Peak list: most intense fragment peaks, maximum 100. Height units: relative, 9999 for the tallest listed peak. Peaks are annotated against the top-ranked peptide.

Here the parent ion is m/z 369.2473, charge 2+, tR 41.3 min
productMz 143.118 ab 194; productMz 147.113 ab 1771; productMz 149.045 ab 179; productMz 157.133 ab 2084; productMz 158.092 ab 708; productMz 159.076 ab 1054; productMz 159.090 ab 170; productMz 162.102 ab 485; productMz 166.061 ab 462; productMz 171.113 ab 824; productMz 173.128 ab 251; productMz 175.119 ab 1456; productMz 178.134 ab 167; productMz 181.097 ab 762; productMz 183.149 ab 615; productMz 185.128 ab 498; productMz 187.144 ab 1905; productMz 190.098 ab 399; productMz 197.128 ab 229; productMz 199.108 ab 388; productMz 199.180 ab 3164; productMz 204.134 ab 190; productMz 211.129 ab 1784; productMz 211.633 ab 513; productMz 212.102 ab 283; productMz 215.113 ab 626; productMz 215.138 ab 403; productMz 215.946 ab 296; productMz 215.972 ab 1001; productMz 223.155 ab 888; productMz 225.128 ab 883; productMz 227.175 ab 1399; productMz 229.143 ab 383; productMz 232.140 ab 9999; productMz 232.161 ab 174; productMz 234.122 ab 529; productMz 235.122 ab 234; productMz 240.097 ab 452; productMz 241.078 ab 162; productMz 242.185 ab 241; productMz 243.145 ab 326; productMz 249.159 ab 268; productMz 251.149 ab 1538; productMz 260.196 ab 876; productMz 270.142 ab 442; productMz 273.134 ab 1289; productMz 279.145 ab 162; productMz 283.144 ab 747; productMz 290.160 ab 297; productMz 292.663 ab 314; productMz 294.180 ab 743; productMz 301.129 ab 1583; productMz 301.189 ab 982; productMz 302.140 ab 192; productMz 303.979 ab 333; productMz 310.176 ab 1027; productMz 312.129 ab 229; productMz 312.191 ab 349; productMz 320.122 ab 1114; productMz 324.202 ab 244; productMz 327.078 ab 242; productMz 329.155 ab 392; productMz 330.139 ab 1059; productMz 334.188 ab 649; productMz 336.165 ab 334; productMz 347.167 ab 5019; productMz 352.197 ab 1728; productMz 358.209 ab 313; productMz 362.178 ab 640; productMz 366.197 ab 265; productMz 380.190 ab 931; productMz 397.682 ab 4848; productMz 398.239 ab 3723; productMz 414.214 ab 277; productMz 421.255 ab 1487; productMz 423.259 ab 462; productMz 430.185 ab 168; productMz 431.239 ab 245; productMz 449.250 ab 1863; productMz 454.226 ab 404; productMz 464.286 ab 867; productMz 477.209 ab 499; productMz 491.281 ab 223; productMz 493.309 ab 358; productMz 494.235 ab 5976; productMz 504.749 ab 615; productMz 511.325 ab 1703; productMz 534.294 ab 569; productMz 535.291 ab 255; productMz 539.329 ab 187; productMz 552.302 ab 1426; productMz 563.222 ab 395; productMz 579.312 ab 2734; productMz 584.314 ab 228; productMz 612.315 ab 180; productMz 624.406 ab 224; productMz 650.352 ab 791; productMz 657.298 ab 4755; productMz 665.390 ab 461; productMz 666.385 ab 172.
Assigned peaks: y1 147.113, y2 204.134, y3 301.189, y4 398.239, y5 511.325, y6 624.406, b2 227.175, a2 199.180
Best match: IILPPGK (0.90)
Molecular formula: C36H64N8O8
Calculated monoisotopic mass: 736.4847 Da
Precursor error: -6.3 ppm
Backbone bonds with an ion: 6 of 6
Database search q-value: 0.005
Taxon: Bos taurus
Order not fixed by the main ion series: none

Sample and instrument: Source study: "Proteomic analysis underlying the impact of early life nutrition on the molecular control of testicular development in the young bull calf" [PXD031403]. Species sampled: Bos taurus. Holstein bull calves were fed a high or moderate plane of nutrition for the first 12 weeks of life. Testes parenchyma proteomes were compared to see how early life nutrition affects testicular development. Testis tissue homogenized, digested with PreOmics iST kit; label-free DDA on Q Exactive HF-X with M-Class UPLC, C18 column, 85 min gradient. Sample conditions: material: testes parenchyma. The proteins underwent trypsin digestion. Which fragmentation method? HCD.